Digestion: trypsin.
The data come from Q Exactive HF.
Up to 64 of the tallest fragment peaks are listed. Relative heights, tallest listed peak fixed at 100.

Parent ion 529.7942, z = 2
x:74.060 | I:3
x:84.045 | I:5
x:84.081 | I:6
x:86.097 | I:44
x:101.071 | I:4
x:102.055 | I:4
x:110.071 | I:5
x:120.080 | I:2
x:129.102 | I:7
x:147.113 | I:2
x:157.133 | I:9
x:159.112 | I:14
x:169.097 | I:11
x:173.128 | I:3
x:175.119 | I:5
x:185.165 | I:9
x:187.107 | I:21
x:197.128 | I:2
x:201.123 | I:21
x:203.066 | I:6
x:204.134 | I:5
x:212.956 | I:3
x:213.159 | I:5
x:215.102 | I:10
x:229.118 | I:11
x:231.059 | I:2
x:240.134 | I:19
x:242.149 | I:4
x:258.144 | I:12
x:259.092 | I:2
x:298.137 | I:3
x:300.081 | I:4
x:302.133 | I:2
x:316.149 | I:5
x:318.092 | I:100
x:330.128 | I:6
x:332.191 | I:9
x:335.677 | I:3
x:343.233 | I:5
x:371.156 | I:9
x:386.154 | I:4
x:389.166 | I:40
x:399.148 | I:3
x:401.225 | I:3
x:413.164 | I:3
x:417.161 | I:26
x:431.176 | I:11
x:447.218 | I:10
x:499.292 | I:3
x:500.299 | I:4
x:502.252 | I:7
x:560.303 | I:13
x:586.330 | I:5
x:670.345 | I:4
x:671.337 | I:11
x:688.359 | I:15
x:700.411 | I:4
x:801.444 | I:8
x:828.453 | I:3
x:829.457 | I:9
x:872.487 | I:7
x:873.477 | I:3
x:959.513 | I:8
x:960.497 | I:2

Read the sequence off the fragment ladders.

The precursor appears at m/z 529.7942 with charge 2+; its neutral mass is 1057.574 Da.

Here is the y series, read from the C-terminus and starting from water plus a proton (19.018):
y1 147.113: +128.095 = K
y2 204.134: +57.021 = G
y ion 332.191: +128.057 = possibly Q, or A + G (order not shown)
y ion 447.218: +115.027 = D
y ion 560.303: +113.085 = L/I
y ion 688.359: +128.056 = Q
y ion 801.444: +113.085 = L/I
y ion 872.487: +71.043 = A
y ion 959.513: +87.026 = S
How far from the last y ion to MH+? 99.07 = V

With a proton (1.007) as the starting point, the b ladder from the N-terminus reads:
b2 187.107: +186.100 = possibly S + V (order not shown)
b3 258.144: +71.037 = A
b5 499.292: +241.148 = possibly L/I + Q (order not shown)

These steps get as far as VSALQLD[128.057]GK, leaving the gaps open. Each L may be isoleucine.

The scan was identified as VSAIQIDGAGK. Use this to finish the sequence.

128.057 Da is GA, whose residues add up to 128.059.
The peptide's calculated mass is 1057.577 Da.

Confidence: 99%
Identified fragments:
m/z 84.045: imm(Q-NH3)
m/z 84.081: imm(K-NH3)
m/z 86.097: imm(L/I)
m/z 101.071: imm(Q)
m/z 129.102: y1-H2O
m/z 147.113: y1
m/z 159.112: a2
m/z 169.097: b2-H2O
m/z 187.107: b2
m/z 204.134: y2
m/z 240.134: b3-H2O
m/z 258.144: b3
m/z 332.191: y4
m/z 335.677: y7-H2O(2+)
m/z 401.225: y8(2+)
m/z 447.218: y5
m/z 499.292: b5
m/z 560.303: y6
m/z 670.345: y7-H2O
m/z 671.337: y7-NH3
m/z 688.359: y7
m/z 801.444: y8
m/z 872.487: y9
m/z 959.513: y10